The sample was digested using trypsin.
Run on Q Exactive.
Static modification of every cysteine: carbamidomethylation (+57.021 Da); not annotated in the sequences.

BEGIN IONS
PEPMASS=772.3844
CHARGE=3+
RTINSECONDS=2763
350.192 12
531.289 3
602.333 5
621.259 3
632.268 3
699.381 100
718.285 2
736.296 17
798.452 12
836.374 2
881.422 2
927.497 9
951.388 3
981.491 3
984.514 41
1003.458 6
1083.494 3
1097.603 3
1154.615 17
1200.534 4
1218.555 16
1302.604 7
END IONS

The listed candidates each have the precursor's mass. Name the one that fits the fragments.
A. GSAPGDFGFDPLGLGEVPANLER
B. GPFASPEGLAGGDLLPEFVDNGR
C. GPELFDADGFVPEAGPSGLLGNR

The peptide is GSAPGDFGFDPLGLGEVPANLER (A). Matched b and y ions by option: 13 for A, 1 for B and 0 for C.

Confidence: 0.99
Fragment assignments: 350.192 y6++ | 531.289 y4 | 602.333 y5 | 632.268 b7 | 699.381 y6 | 798.452 y7 | 836.374 b9 | 927.497 y8 | 951.388 b10 | 984.514 y9 | 1097.603 y10 | 1154.615 y11 | 1200.534 b13-H2O | 1218.555 b13